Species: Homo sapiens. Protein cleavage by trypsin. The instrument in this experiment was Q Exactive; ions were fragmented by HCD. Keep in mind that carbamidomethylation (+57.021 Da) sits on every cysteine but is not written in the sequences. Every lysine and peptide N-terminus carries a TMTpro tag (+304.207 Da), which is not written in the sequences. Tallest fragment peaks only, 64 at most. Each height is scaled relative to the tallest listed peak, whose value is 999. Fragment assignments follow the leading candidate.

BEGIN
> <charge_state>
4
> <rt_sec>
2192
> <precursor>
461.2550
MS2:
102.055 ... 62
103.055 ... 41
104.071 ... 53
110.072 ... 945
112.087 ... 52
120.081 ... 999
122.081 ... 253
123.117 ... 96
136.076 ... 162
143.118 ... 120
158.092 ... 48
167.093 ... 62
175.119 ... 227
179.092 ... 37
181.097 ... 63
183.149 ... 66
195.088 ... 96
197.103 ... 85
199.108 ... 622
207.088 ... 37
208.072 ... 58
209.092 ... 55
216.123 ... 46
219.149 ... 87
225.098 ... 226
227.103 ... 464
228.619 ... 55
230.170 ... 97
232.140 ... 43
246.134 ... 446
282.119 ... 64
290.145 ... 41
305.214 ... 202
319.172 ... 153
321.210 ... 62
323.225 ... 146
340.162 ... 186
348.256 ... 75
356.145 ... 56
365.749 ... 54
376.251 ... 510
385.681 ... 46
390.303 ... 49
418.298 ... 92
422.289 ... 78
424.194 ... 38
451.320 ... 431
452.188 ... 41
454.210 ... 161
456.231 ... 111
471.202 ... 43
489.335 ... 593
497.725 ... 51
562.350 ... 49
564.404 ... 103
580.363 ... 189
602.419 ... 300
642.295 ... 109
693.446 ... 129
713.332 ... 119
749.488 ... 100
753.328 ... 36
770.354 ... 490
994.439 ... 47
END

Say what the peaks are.
| m/z | ion |
|---|---|
| 102.055 | imm. E |
| 110.072 | imm. H |
| 112.087 | imm. R-NH3 |
| 120.081 | imm. F |
| 158.092 | y1-NH3 |
| 167.093 | int. HG-CO |
| 175.119 | y1 |
| 195.088 | int. HG |
| 197.103 | int. SH-CO |
| 207.088 | int. SH-H2O |
| 225.098 | int. SH |
| 228.619 | y4^2 |
| 232.140 | y2 |
| 282.119 | int. SHG |
| 305.214 | intact tag |
| 319.172 | y3 |
| 348.256 | a1 |
| 376.251 | b1 |
| 385.681 | y8^2 |
| 454.210 | y9^2 |
| 456.231 | y4 |
| 489.335 | b2 |
| 497.725 | y10^2 |
| 602.419 | b3 |
| 642.295 | y6 |
| 713.332 | y7 |
| 749.488 | b4 |
| 753.328 | y8-NH3 |
| 770.354 | y8 |
| 994.439 | y10 |

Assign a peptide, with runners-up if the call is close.
- ALIFVSHGAGEHSGR (very strong)

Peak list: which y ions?
y1, y2, y3, y4, y6, y7, y8, y9 and y10.